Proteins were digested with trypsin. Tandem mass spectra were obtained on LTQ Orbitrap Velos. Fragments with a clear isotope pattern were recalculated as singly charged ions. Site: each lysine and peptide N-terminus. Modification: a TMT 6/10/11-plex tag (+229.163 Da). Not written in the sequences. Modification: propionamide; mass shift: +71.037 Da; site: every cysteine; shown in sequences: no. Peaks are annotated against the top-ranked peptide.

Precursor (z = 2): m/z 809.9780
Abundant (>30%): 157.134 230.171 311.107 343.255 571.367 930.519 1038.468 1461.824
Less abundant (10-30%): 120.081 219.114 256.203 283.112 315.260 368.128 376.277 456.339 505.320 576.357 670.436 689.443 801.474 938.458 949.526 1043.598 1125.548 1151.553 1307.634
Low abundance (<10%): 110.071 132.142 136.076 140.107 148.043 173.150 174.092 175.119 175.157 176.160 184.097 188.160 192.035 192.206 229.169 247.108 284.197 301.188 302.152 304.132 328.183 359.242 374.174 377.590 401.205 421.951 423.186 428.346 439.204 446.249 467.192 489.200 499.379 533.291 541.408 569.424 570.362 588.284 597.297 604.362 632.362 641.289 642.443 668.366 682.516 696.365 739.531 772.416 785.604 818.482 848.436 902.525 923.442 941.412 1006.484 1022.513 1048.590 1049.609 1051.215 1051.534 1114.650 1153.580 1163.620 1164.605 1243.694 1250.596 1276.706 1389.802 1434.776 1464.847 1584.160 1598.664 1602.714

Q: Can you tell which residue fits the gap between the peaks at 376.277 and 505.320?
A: The two peaks differ by 129.043; this matches glutamate (E), residue mass 129.043.

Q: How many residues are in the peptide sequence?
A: A total of 10 residues.

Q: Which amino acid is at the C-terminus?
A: Lysine (K)

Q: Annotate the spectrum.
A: {"376.277": "y1 +K", "505.320": "y2 +E", "576.357": "y3 +A", "689.443": "y4 +L", "818.482": "y5 +E", "949.526": "y6 +M", "1048.590": "y7 +V", "1163.620": "y8 +D", "1276.706": "y9 +L", "343.255": "b1 +L", "456.339": "b2 +L", "571.367": "b3 +D", "670.436": "b4 +V", "801.474": "b5 +M", "930.519": "b6 +E", "1043.598": "b7 +L", "1114.650": "b8 +A", "1243.694": "b9 +E", "315.260": "a1", "428.346": "a2", "642.443": "a4", "902.525": "a6", "374.174": "internal-MEL", "230.171": "cleaved tag"}

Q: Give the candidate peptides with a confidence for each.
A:
#1 LLDVMELAEK: 99%

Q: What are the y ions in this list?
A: y1, y2, y3, y4, y5, y6, y7, y8 and y9.

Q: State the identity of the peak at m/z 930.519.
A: m/z 930.519 is b6: the first 6 residues (LLDVME), charge 1+.

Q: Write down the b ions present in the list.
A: b1, b2, b3, b4, b5, b6, b7, b8 and b9.

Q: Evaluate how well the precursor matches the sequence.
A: m/z (calc) = 809.9781; error = -0.2 ppm.